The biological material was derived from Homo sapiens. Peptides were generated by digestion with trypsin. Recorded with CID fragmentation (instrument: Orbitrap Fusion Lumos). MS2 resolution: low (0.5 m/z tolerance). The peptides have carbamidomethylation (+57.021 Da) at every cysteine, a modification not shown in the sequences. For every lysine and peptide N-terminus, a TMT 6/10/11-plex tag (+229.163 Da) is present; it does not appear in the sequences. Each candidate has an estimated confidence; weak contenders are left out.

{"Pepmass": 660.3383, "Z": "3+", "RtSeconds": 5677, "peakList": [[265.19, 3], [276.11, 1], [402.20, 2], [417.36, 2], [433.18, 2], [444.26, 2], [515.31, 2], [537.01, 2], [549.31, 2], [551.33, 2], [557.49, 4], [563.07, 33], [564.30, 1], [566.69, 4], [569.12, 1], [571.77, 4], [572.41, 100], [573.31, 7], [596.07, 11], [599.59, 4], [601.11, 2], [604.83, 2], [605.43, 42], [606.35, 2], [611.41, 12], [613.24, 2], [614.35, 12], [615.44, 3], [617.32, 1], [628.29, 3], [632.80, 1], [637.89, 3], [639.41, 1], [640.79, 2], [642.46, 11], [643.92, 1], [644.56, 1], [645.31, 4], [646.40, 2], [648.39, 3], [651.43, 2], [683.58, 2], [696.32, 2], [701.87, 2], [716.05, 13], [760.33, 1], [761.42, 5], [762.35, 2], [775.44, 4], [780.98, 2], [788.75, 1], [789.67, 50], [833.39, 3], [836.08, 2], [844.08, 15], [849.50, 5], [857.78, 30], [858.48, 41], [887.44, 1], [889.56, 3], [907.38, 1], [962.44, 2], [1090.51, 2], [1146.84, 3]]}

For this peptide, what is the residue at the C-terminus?
Residue: phenylalanine (F).

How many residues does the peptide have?
Number of residues: 14.

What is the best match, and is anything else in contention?
VDAVFQQEHFFHVF
Estimated probability: 99%
Close rivals: none

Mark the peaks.
m/z 572.41: b12+++
m/z 789.67: b11++
m/z 605.43: b13+++
m/z 857.78: b12++
m/z 716.05: b10++
m/z 614.35: b4
m/z 642.46: b9++
m/z 761.42: b5
m/z 833.39: y6
m/z 889.56: b6
m/z 265.19: y2
m/z 615.44: b4 iso1
m/z 417.36: y6++
m/z 549.31: y4
m/z 696.32: y5
m/z 444.26: b2
m/z 515.31: b3
m/z 762.35: b5 iso1

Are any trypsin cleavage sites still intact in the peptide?
None present.

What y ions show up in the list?
y2, y4, y5 and y6.

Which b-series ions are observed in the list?
b2, b3, b4, b5, b6, b9, b10, b11, b12 and b13.